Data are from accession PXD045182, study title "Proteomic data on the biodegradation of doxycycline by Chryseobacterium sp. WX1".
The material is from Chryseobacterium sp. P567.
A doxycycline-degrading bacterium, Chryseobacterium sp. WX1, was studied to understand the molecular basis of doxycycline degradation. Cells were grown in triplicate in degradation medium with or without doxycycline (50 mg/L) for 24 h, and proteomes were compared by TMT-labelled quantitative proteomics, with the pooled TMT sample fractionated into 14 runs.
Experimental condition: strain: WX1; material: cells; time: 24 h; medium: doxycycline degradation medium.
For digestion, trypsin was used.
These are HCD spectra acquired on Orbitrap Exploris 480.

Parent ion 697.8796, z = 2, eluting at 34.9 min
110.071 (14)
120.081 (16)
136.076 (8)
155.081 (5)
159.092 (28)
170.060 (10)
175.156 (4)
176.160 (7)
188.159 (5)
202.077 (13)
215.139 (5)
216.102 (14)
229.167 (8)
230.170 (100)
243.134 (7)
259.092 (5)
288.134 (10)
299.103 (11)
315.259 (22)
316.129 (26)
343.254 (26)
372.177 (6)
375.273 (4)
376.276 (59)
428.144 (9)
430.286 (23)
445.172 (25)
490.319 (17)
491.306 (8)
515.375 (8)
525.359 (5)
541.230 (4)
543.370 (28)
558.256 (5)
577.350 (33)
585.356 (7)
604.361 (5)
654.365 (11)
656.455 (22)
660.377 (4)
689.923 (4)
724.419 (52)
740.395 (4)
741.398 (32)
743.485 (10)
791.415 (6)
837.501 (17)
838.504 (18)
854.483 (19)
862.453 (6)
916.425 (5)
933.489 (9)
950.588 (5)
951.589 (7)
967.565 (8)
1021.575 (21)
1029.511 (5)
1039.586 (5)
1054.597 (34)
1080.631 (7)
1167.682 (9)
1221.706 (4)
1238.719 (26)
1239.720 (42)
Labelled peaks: [(230.170, "cleaved tag"), (376.276, "y1+"), (724.419, "y4+"), (577.350, "y3+"), (159.092, "imm W"), (316.129, "b2+"), (445.172, "b3+"), (490.319, "y2+"), (837.501, "y5+"), (120.081, "imm F"), (288.134, "a2+"), (372.177, "int. EEL"), (950.588, "y6+"), (558.256, "b4+")]
Rank 1: WEELIFSNK(tmt)
Match probability: 0.99
Mods: a TMT 6/10/11-plex tag on K9; Chemical formula: C63[13C]4H100N13[15N]O18; Precursor error: +0.1 ppm; Explained intensity: 40%; Bonds covered: 7 of 8; Observed mass: 1393.745 Da